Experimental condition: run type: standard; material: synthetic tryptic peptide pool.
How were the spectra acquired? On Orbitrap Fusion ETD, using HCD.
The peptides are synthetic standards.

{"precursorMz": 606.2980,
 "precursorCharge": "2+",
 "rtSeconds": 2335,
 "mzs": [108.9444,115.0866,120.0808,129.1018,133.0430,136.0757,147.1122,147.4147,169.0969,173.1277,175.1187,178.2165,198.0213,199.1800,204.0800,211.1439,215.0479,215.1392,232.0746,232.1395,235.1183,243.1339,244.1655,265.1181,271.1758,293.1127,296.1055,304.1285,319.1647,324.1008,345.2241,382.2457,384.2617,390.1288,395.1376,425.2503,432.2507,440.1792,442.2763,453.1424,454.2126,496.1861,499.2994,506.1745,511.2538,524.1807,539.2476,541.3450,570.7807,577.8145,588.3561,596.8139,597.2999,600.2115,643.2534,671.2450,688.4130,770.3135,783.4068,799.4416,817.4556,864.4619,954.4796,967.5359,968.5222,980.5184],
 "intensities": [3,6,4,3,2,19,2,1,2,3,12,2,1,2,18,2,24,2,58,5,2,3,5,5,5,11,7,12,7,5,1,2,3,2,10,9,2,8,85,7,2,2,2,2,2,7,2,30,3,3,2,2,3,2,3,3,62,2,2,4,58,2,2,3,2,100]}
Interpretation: AC[+57.0215]YEFVPLGR (confidence 99%)
PTMs: carbamidomethylation on C2
Calculated monoisotopic mass: 1210.5805 Da
Precursor error: +0.8 ppm
Intensity explained: 83%
Backbone bonds with an ion: 9 of 9
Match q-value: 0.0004
Precursor neutral mass: 1210.581 Da
Annotation: 120.0808 [Imm-F] | 133.0430 [Imm-C(cam)] | 136.0757 [Imm-Y] | 175.1187 [y1] | 204.0800 [a2] | 211.1439 [int(PL)] | 232.0746 [b2] | 232.1395 [y2] | 265.1181 [int(YE-CO)] | 271.1758 [y5(2+)] | 293.1127 [int(YE)] | 296.1055 [int(C[+57.0215]Y-CO)] | 324.1008 [int(C[+57.0215]Y)] | 345.2241 [y3] | 395.1376 [b3] | 425.2503 [y4-NH3] | 440.1792 [int(YEF)] | 442.2763 [y4] | 453.1424 [int(C[+57.0215]YE)] | 496.1861 [a4] | 506.1745 [b4-H2O] | 524.1807 [b4] | 539.2476 [int(YEFV)] | 541.3450 [y5] | 570.7807 [y9(2+)] | 600.2115 [int(C[+57.0215]YEF)] | 643.2534 [a5] | 671.2450 [b5] | 688.4130 [y6] | 770.3135 [b6] | 799.4416 [y7-H2O] | 817.4556 [y7] | 980.5184 [y8]